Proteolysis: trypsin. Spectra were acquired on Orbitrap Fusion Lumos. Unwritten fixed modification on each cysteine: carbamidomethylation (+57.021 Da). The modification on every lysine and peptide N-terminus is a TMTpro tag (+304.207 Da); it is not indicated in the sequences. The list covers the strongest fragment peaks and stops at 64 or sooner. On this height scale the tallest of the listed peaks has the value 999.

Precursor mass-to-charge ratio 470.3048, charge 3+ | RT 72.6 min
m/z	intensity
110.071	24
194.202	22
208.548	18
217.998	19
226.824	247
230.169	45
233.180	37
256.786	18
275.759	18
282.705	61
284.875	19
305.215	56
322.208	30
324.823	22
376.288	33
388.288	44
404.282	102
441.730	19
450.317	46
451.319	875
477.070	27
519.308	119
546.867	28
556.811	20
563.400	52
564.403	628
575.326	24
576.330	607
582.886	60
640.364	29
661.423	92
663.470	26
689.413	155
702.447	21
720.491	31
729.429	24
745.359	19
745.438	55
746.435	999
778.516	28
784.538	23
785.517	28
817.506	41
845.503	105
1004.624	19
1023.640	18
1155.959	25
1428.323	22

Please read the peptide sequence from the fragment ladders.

Precursor (3+) at m/z 470.3048: neutral mass 1407.893 Da.

y ladder from the C-terminus, baseline water + proton = 19.018:
y1 451.319: +432.301 = K(+304.21)
y2 564.403: +113.084 = L/I
y3 663.470: +99.067 = V
y4 720.491: +57.021 = G
How far from the last y ion to MH+? 688.41 = residues left unassigned

b ions in order from the N-terminus, measured from a proton (1.007):
b1 404.282: +403.275 = V with the terminal +304.21
b2 519.308: +115.026 = D
b3 576.330: +57.022 = G
b4 689.413: +113.083 = L/I
b5 746.435: +57.022 = G
b6 845.503: +99.068 = V
Gap from the last b ion to MH+ - H2O: 545.39 = a gap that may be K(+304.21) + L/I (this step gives no order)

Spectrum assigned to VDGLGVLK (calc. 1407.895 Da). The masses do not tell L from I, so that choice is not read from the ladders.

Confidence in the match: near certain
Peak assignments:
451.319	y1 +K
564.403	y2 +L
282.705	y2^2
663.470	y3 +V
720.491	y4 +G
404.282	b1 +V
519.308	b2 +D
576.330	b3 +G
689.413	b4 +L
746.435	b5 +G
845.503	b6 +V
376.288	a1
661.423	a4
817.506	a6
305.215	cleaved tag